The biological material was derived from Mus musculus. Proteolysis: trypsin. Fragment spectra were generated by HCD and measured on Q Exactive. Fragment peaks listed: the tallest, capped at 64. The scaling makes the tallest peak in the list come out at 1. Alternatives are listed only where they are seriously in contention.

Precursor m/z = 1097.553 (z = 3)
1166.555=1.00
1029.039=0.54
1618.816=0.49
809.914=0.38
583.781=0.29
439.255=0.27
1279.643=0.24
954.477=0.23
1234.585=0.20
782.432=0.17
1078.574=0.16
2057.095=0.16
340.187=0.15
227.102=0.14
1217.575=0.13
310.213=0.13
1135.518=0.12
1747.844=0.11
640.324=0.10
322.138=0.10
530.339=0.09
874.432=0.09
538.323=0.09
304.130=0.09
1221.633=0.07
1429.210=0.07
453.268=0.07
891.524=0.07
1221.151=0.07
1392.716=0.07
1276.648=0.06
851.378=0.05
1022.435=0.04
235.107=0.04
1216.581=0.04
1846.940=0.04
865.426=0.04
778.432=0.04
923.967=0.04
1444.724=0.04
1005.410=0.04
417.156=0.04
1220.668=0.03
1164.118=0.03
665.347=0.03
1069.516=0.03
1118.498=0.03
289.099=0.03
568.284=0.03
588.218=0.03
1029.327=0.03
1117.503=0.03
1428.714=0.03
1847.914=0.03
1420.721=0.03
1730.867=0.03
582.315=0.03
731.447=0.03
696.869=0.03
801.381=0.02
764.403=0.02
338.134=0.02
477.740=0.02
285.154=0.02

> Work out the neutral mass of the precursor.
Neutral mass = 3 × (m/z − 1.00728) = 3289.637 Da.

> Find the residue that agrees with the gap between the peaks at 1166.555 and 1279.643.
It works out to 113.088, which fits leucine or isoleucine (L/I) (residue mass 113.084).

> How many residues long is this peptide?
28 amino acid residues.

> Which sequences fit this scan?
YASIC[Carbamidomethyl]QQNGIVPIVEPEILPDGDHDLK[GG]R (firm)

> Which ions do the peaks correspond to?
1166.555 -> y9 | 1029.039 -> y17^2+ | 1618.816 -> y13 | 809.914 -> y13^2+ | 583.781 -> y9^2+ | 439.255 -> int PIVE | 1279.643 -> y10 | 954.477 -> y7 | 1234.585 -> b11 | 782.432 -> y5 | 1078.574 -> y18^2+ | 2057.095 -> y17 | 340.187 -> int PEI | 227.102 -> int EP | 1217.575 -> b11-NH3 | 310.213 -> int IVP | 1135.518 -> b10 | 1747.844 -> y14 | 640.324 -> y10^2+ | 322.138 -> b3 | 530.339 -> y3 | 874.432 -> y14^2+ | 304.130 -> b3-H2O | 1429.210 -> b26-NH3^2+ | 453.268 -> int PEIL | 1392.716 -> y11 | 851.378 -> b7 | 1022.435 -> b9 | 235.107 -> b2 | 1216.581 -> b11-H2O | 1846.940 -> y15 | 865.426 -> y14-H2O^2+ | 923.967 -> y15^2+ | 1444.724 -> b13 | 1005.410 -> b9-NH3 | 417.156 -> int C[Carbamidomethyl]QQ | 665.347 -> int PIVEPE | 1069.516 -> y8 | 1118.498 -> b10-NH3 | 289.099 -> int C[Carbamidomethyl]Q | 1117.503 -> b10-H2O | 1428.714 -> y24^2+ | 696.869 -> y11^2+ | 764.403 -> y5-H2O | 477.740 -> y7^2+ | 285.154 -> int NGI

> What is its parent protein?
Fructose-bisphosphate aldolase C (Aldoc, P05063), residues 174 to 201 (other genes whose proteins hold it: 1).